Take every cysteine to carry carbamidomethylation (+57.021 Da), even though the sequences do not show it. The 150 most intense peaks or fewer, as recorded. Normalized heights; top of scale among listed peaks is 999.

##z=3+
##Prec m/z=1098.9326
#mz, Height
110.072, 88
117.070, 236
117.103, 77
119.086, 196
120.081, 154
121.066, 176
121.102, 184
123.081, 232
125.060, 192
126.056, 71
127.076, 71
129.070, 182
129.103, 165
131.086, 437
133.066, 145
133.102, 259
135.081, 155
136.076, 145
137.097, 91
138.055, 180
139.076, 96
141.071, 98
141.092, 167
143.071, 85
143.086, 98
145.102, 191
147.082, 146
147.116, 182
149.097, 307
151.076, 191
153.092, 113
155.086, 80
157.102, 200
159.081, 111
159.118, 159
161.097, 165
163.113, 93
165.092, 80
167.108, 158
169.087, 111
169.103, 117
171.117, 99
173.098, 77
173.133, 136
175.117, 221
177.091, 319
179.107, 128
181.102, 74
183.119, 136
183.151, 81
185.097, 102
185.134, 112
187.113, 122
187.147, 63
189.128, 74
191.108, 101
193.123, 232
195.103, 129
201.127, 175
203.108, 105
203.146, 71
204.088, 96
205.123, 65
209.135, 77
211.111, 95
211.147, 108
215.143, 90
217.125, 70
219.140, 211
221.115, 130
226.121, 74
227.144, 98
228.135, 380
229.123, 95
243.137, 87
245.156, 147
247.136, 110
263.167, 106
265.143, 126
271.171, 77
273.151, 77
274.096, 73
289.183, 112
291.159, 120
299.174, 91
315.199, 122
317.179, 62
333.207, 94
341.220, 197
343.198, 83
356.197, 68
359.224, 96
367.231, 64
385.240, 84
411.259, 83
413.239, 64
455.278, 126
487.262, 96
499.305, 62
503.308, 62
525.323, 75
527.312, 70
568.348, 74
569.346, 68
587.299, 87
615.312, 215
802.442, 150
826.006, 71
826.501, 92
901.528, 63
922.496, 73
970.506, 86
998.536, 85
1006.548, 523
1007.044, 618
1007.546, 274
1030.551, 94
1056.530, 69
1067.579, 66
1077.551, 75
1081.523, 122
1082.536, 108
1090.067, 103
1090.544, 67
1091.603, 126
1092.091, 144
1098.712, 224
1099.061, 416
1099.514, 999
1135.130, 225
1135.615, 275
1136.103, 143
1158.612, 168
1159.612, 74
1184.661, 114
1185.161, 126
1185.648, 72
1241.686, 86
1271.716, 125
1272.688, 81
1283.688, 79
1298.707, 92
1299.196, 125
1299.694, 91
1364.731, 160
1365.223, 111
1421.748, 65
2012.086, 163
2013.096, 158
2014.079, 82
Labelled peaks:
175.12: y1
802.44: y7
901.53: y8
1030.55: y9
1158.61: y10
1271.72: y11
922.50: y16 2+
2012.09: y18
1006.55: y18 2+
1091.60: y20 2+
1135.13: y21 2+
1184.66: y22 2+
1298.71: y24 2+
228.14: b2
341.22: b3
568.35: b5
1283.69: b12
211.11: b2-NH3
1007.04: y18 2+ M+1
1007.55: y18 2+ M+2
1159.61: y10 M+1
1185.16: y22 2+ M+1
2013.10: y18 M+1
Match: VQLNLMDLVSGIPATQSQKIQEVGEITNLR, probability 90%
PTMs: none
Formula: C142H244N40O47S
Bonds covered: 15 of 29
From protein: Laminin subunit beta-3 (LAMB3, Q13751)
Residues: 189-218
Precursor neutral mass: 3293.776 Da
Residues the ladder does not order: V1-Q2, N4-L5, D7-L8, G11-I12, P13-A14, T15-K19, G24-L29

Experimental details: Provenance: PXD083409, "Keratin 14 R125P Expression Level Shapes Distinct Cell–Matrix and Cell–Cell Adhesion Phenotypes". The sample comes from Homo sapiens. Experimental condition: material: integrin adhesion complexes from keratinocytes; time: 72 h culture; extract: DTBP-crosslinked integrin adhesion complex isolation, in-gel trypsin digestion. For digestion, trypsin was used. The instrument used was Q Exactive HF.